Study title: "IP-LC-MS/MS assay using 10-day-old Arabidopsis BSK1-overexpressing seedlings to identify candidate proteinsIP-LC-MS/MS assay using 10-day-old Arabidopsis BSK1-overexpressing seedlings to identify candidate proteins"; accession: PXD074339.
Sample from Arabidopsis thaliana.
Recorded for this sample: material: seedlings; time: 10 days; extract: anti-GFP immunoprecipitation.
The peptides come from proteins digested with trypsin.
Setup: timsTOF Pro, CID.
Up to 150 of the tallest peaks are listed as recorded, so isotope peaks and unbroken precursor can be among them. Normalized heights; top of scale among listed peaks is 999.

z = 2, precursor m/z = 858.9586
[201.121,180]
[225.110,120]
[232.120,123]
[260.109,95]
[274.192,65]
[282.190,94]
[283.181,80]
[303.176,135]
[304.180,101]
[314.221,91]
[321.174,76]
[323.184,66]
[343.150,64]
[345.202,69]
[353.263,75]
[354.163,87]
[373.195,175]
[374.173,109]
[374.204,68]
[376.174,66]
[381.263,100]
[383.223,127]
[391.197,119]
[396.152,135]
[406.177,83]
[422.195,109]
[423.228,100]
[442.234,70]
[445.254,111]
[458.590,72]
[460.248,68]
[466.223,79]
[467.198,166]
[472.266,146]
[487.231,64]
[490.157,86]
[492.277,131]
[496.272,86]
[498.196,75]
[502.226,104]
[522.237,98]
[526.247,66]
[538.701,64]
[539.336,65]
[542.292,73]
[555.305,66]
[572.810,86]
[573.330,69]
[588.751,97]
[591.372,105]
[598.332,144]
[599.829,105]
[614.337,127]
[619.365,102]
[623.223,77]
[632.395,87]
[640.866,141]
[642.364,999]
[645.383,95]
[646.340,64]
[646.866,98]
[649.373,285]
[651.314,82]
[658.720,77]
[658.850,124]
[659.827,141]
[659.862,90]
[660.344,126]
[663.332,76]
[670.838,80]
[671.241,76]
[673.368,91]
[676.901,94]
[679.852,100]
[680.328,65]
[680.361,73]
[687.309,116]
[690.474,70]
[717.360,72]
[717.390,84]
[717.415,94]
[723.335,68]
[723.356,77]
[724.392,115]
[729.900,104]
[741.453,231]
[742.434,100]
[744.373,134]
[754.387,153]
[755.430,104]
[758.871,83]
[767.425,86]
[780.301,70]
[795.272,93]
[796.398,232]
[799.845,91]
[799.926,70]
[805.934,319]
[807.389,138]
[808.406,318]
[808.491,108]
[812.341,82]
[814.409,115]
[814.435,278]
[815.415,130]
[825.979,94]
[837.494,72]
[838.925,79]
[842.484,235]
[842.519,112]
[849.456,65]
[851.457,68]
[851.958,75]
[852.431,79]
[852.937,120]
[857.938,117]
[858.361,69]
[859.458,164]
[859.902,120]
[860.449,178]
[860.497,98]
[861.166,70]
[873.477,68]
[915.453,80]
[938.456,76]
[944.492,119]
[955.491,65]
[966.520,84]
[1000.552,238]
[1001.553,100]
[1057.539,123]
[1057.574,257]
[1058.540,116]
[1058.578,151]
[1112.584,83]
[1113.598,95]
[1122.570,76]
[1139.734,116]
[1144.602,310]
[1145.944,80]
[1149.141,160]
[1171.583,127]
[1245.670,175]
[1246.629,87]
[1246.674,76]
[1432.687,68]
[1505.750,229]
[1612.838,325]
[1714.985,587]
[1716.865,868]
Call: IVC[Carbamidomethyl]VTSGGTTVPLEQR (0.90)
Chemical formula: C72H125N21O25S
Calculated monoisotopic mass: 1715.8876 Da
Error: +8.7 ppm
Share of listed intensity explained: 21%
Neutral mass: 1715.903 Da
Ions assigned: 642.364 is y5; 1144.602 is y11; 1057.574 is y10; 1000.552 is y9; 842.484 is y7; 373.195 is b3; 1245.670 is y12; 1058.578 is y10 isotope; 472.266 is b4; 303.176 is y2; 744.373 is y14-NH3 2+; 614.337 is y12-H2O 2+; 660.344 is b6; 1057.539 is b11-H2O; 1058.540 is b11-H2O isotope; 1001.553 is y9 isotope; 572.810 is y11 2+; 1246.674 is y12 isotope; 717.360 is b7; 345.202 is a3; 555.305 is b5-H2O